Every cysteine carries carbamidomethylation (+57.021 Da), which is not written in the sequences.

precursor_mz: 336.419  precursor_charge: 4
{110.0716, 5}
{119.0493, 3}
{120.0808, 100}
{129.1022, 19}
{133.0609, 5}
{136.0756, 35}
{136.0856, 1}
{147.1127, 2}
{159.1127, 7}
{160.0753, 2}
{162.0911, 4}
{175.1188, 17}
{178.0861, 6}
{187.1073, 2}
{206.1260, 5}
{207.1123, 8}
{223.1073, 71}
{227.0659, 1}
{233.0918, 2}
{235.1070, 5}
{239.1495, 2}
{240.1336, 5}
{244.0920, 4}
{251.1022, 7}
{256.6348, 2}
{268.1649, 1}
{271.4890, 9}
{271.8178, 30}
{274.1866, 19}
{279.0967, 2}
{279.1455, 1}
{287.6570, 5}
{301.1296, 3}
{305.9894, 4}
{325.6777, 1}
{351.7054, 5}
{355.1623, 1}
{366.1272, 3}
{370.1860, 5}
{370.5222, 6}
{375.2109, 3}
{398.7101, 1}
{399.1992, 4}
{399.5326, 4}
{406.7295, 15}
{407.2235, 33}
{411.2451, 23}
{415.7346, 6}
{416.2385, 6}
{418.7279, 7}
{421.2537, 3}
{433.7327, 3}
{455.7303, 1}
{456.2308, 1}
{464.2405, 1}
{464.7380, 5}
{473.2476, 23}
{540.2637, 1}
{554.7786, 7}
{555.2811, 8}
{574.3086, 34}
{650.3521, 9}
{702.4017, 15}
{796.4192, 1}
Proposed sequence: FSYDQKYHVR - confident, 99%
Chemical formula: C62H87N17O17
Intensity explained: 76%
Species: Homo sapiens
Measured neutral mass: 1341.647 Da
Ions assigned: 110.0716 -> Imm-H; 120.0808 -> Imm-F; 136.0756 -> Imm-Y; 175.1188 -> y1; 206.1260 -> y3++; 207.1123 -> a2; 223.1073 -> internal-SY-CO; 233.0918 -> internal-SY-H2O; 235.1070 -> b2; 244.0920 -> internal-DQ; 251.1022 -> internal-SY; 274.1866 -> y2; 279.0967 -> internal-YD; 279.1455 -> y4-NH3++; 287.6570 -> y4++; 301.1296 -> internal-YH; 351.7054 -> y5++; 366.1272 -> internal-SYD; 370.1860 -> y8+++; 370.5222 -> y8+++ M+1; 399.1992 -> y9+++; 399.5326 -> y9+++ M+1; 407.2235 -> y6-NH3++; 411.2451 -> y3; 415.7346 -> y6++; 416.2385 -> y6++ M+1; 464.2405 -> y7-H2O++; 464.7380 -> y7-NH3++; 473.2476 -> y7++; 554.7786 -> y8++; 555.2811 -> y8++ M+1; 574.3086 -> y4; 702.4017 -> y5

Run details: The sample was taken from Homo sapiens. Digestion was done with trypsin. Precursors were fragmented using HCD.